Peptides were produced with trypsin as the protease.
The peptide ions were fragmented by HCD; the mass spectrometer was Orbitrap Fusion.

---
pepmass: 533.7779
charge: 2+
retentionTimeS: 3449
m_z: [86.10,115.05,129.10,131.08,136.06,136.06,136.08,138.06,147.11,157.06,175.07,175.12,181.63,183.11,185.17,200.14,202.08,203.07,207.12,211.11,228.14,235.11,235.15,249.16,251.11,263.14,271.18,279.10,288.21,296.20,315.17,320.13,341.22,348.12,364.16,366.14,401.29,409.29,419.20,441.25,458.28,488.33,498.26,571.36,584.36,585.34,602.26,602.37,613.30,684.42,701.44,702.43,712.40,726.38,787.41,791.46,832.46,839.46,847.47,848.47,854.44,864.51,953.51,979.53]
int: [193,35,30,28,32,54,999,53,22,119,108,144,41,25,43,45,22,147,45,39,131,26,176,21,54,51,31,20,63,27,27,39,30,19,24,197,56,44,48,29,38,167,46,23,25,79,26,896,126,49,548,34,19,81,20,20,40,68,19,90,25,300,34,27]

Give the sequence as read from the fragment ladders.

The precursor at m/z 533.7779 with charge 2+ has a neutral mass of 1065.541 Da.

y series, reading in from the C-terminus, initial value water plus a proton (19.018):
y1 175.12: +156.10 = R
y2 288.21: +113.09 = L/I
y3 401.29: +113.08 = L/I
y4 488.33: +87.04 = S
y5 602.37: +114.04 = N
y6 701.44: +99.07 = V
y7 864.51: +163.07 = Y
y8 979.53: +115.02 = D
Step from the last y ion to MH+: 87.02 = S

Starting from a proton (1.007), the b series reads from the N-terminus:
b2 203.07: +202.06 = a gap, perhaps A + M, or C + V, or D + S
b3 366.14: +163.07 = Y

The peptide assignment is SDYVNSIIR, for which the calculated mass is 1065.545 Da. These steps cannot tell L from I.

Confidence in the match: 99%
What each peak is:
86.10,immonium L/I
136.08,immonium Y
175.07,a2
175.12,y1
202.08,int NS
203.07,b2
235.15,int YV-CO
251.11,int DY-CO
263.14,int YV
271.18,y2-NH3
279.10,int DY
288.21,y2
315.17,int NSI
348.12,b3-H2O
366.14,b3
401.29,y3
488.33,y4
584.36,y5-H2O
585.34,y5-NH3
602.37,y5
684.42,y6-NH3
701.44,y6
864.51,y7
979.53,y8
Probably co-isolated: LNLIDSTYK, 2+, precursor 533.79. Ions: y1 147.11, b2 228.14, b3 341.22, y4 498.26, y5 613.30, y6 726.38, y7 839.46, y8 953.51